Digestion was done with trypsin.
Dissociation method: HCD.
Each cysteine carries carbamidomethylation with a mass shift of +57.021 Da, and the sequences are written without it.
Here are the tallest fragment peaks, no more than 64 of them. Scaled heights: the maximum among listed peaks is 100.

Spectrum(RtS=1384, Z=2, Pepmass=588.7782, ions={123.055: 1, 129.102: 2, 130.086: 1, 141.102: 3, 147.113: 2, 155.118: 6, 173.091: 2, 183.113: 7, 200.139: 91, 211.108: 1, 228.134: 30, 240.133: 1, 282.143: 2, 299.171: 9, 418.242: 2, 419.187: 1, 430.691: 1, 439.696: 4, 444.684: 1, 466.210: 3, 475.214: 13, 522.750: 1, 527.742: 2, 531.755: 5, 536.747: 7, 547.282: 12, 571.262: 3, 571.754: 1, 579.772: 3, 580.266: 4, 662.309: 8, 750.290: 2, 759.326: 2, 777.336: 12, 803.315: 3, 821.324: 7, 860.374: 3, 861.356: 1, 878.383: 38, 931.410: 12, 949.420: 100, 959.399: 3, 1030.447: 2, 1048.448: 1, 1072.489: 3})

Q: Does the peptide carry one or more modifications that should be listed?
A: No, none to report.

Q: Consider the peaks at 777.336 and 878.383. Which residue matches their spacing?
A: With a residue mass of 101.048, threonine (T) matches the gap of 101.047.

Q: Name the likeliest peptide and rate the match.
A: NIATDDERDK [99%]

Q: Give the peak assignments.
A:
- y1, 147.11
- y3, 418.24
- y4, 547.28
- y5, 662.31
- y6, 777.34
- y7, 878.38
- y7^2+, 439.70
- y8, 949.42
- y8^2+, 475.21
- y9^2+, 531.76
- b2, 228.13
- b3, 299.17
- b9, 1030.45
- y1-H2O, 129.10
- y1-NH3, 130.09
- y7-H2O, 860.37
- y7-NH3, 861.36
- y7-H2O^2+, 430.69
- y8-H2O, 931.41
- y8-H2O^2+, 466.21
- y9-H2O^2+, 522.75
- b2-NH3, 211.11
- b3-NH3, 282.14
- a2, 200.14
- precursor-H2O^2+, 579.77
- precursor-NH3^2+, 580.27
- internal AT, 173.09

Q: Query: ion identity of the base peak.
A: m/z 949.420 corresponds to y8, i.e. the last 8 residues (ATDDERDK), charge 1+.

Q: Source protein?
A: Sodium/potassium-transporting ATPase subunit beta-2 (ATP1B2, P14415, Homo sapiens), residues 267 to 276; it is shared, with other genes numbering 1.

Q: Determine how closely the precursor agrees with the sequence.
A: Theoretical m/z = 588.7782, thus error = 0.0 ppm.